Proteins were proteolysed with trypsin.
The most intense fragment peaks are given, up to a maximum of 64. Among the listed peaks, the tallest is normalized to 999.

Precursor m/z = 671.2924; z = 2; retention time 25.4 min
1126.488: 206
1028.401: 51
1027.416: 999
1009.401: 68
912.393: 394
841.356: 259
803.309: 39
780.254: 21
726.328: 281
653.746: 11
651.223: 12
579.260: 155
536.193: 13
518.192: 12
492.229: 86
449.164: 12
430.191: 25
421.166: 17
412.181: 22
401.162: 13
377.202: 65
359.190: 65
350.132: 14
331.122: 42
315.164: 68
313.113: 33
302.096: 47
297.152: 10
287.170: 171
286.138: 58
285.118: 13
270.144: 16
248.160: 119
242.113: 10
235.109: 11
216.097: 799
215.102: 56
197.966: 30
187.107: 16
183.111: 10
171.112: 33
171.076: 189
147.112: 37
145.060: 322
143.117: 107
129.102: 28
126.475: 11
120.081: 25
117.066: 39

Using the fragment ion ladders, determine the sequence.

Precursor m/z 671.2924, charge 2+, neutral mass 1340.570 Da.

y ladder from the C-terminus, baseline water + proton = 19.018:
y1 147.112: +128.094 = K
y2 248.160: +101.048 = T
y3 377.202: +129.042 = E
y4 492.229: +115.027 = D
y5 579.260: +87.031 = S
y6 726.328: +147.068 = F
y7 841.356: +115.028 = D
y8 912.393: +71.037 = A
y9 1027.416: +115.023 = D
y10 1126.488: +99.072 = V
Intact peptide (MH+) less the final y ion: 215.09 = a gap, perhaps N + T, or Q + S

b series, read from the N-terminus, starting from a proton (1.007):
b2 145.060: +144.053 = a gap, perhaps G + S
b3 216.097: +71.037 = A
b4 315.164: +99.067 = V
b5 430.191: +115.027 = D

These steps get as far as <gap 144.053>AVDADFSDETK, leaving the gaps open.

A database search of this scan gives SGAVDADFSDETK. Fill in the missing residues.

144.053 Da is SG, whose residues add up to 144.053.
The peptide's calculated mass is 1340.573 Da.

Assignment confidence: confident, 99%
Marked peaks: {"117.066": "a2+", "120.081": "Imm-F", "129.102": "y1-H2O+", "143.117": "int. AV-CO", "145.060": "b2+", "147.112": "y1+", "171.112": "int. AV", "187.107": "int. VD-CO", "215.102": "int. VD", "216.097": "b3+", "235.109": "int. FS", "248.160": "y2+", "286.138": "int. AVD", "287.170": "a4+", "297.152": "b4-H2O+", "302.096": "int. DAD", "315.164": "b4+", "350.132": "int. DFS", "359.190": "y3-H2O+", "377.202": "y3+", "401.162": "int. VDAD", "412.181": "b5-H2O+", "430.191": "b5+", "449.164": "int. DADF", "492.229": "y4+", "579.260": "y5+", "726.328": "y6+", "841.356": "y7+", "912.393": "y8+", "1009.401": "y9-H2O+", "1027.416": "y9+", "1126.488": "y10+"}